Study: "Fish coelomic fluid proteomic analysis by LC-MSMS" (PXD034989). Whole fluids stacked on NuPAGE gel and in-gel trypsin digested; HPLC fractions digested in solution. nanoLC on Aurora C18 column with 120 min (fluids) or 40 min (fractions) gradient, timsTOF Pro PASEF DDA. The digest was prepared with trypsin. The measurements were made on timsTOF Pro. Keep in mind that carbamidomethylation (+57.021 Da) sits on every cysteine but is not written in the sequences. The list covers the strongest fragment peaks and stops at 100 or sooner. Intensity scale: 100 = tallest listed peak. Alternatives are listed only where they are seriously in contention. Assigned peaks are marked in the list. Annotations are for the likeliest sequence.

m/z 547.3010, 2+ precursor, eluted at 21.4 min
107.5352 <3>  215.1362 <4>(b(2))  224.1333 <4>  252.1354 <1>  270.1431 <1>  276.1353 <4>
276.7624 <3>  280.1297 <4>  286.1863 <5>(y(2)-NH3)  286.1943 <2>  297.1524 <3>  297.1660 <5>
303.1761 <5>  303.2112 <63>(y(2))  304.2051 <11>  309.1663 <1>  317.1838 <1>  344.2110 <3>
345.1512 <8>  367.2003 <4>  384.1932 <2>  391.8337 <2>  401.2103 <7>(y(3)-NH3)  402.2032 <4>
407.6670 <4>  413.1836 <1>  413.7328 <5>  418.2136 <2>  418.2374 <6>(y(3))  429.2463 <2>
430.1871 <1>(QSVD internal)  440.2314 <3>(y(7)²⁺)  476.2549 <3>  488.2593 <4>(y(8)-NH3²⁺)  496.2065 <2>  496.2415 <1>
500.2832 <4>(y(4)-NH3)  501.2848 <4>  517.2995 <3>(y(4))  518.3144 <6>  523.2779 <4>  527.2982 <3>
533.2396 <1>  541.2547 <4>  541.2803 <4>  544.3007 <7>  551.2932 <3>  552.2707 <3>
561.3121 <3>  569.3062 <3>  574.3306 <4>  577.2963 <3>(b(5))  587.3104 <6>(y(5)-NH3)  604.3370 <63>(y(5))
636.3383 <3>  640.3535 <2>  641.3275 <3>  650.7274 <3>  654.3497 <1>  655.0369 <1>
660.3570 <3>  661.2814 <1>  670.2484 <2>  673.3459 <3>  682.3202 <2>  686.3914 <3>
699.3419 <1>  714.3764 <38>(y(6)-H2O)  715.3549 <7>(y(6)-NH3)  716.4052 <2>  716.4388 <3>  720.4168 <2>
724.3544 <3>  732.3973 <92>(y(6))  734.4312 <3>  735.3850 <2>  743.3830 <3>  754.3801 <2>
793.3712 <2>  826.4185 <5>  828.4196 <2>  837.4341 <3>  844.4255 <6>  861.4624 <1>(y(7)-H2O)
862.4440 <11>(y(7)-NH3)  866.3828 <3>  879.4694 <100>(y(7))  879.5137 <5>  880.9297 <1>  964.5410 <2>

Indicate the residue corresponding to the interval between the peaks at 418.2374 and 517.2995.
Measured gap 99.0621 versus residue mass 99.0684: a match to valine (V).

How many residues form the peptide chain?
Its length is 9 residues.

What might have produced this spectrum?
{"TLFQSVDKR": "99%"}

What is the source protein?
Cadherin-1 (LOC113106334, A0A6P6PS88, Carassius auratus), residues 67 to 75 (shared; other genes: 31).

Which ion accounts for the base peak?
The ion y(7) accounts for m/z 879.4694: the last 7 residues (FQSVDKR), charge 1+.

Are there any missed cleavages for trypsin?
missed=1; after K8.